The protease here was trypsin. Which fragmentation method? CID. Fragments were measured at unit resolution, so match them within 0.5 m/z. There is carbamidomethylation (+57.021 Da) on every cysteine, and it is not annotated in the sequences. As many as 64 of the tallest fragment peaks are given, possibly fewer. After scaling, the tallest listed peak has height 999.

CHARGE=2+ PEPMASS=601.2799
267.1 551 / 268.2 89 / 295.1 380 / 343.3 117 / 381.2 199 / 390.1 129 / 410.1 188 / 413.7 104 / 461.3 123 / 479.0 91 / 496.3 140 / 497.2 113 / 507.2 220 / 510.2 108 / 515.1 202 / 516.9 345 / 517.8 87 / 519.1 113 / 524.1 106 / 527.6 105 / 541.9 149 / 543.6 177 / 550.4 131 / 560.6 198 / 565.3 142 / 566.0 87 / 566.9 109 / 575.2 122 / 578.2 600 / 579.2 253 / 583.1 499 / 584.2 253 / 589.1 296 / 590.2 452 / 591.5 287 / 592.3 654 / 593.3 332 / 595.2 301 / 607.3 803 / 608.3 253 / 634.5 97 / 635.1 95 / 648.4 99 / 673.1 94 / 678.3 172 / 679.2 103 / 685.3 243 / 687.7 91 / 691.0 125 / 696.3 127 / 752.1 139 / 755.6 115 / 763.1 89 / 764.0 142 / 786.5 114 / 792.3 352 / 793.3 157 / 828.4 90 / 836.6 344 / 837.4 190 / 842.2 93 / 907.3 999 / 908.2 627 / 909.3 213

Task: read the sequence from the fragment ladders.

The precursor's neutral mass is 1200.545 Da, given m/z 601.2799 and charge 2+.

y series from the C-terminal end, starting value H2O + H+ (19.018):
y(n) 381.2: +362.2 = residues left unassigned
y(n) 510.2: +129.0 = E
y(n) 607.3: +97.1 = P
y(n) 678.3: +71.0 = A
y(n) 792.3: +114.0 = N
y(n) 907.3: +115.0 = D
Remainder from the last y ion to MH+: 294.3 = a gap consistent with F + F, or F + M(+15.99), or M + Y, or M(+15.99) + M(+15.99)

From the N-terminus, the b series, with one proton (1.007) as its origin:
b2 295.1: +294.1 = a gap consistent with F + F, or F + M(+15.99), or M + Y, or M(+15.99) + M(+15.99)
b3 410.1: +115.0 = D
b4 524.1: +114.0 = N
b5 595.2: +71.1 = A

From these steps alone: (294.1 Da)DNAPE(362.2 Da).

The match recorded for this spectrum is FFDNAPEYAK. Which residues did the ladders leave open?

294.1 = FF (calculated 294.137)
362.2 = YAK (calculated 362.195)
Whole peptide: calculated 1200.545 Da, measured 1200.545.

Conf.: firm, 99%
Assignments:
  267.1 a2
  295.1 b2
  381.2 y3
  410.1 b3
  507.2 b4-NH3
  510.2 y4
  524.1 b4
  578.2 b5-NH3
  579.2 b5-NH3 13C
  592.3 precursor-H2O(2+)
  595.2 b5
  607.3 y5
  608.3 y5 13C
  678.3 y6
  792.3 y7
  793.3 y7 13C
  907.3 y8
  908.2 y8 13C